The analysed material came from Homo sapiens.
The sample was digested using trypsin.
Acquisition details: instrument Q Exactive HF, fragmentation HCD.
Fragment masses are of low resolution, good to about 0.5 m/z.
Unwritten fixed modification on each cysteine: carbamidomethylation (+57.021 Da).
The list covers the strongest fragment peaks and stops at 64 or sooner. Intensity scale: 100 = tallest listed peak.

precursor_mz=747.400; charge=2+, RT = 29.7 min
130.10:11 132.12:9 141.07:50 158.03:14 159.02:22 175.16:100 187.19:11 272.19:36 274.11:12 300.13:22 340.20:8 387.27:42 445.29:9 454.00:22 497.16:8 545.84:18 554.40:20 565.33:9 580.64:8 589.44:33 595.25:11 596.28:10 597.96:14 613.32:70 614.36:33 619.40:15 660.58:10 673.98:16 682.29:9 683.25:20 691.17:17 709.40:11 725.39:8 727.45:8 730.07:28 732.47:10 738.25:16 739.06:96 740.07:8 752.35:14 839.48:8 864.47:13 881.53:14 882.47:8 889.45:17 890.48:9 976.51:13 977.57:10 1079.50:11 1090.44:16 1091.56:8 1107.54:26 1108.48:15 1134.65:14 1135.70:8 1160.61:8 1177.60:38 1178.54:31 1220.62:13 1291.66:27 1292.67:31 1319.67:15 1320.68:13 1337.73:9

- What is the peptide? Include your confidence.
  LWSNSHRPELVR
Certainty: confident

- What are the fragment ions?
  158.03 (y(1)-NH3); 159.02 (immonium W); 175.16 (y(1)); 272.19 (a(2)); 274.11 (y(2)); 300.13 (b(2)); 387.27 (y(3)); 454.00 (y(7)^2); 554.40 (y(9)^2 or b(9)^2); 597.96 (y(10)^2); 613.32 (y(5)); 614.36 (y(5)+i); 660.58 (b(11)^2); 725.39 (b(6)); 738.25 (p-H2O^2); 864.47 (b(7)-NH3); 881.53 (b(7)); 882.47 (b(7)+i); 889.45 (y(7)-NH3); 890.48 (y(7)-NH3+i); 976.51 (y(8)-NH3); 977.57 (y(8)-NH3+i); 1079.50 (a(9)); 1107.54 (b(9) or y(9)); 1177.60 (y(10)-NH3); 1178.54 (y(10)-NH3+i); 1220.62 (b(10)); 1291.66 (a(11)); 1319.67 (b(11)); 1320.68 (b(11)+i)

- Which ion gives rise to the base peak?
  m/z 175.16 is due to y(1), that is, the last residue (R), charge 1+.

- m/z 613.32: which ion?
  That peak, m/z 613.32, is y(5): the last 5 residues (PELVR), charge 1+.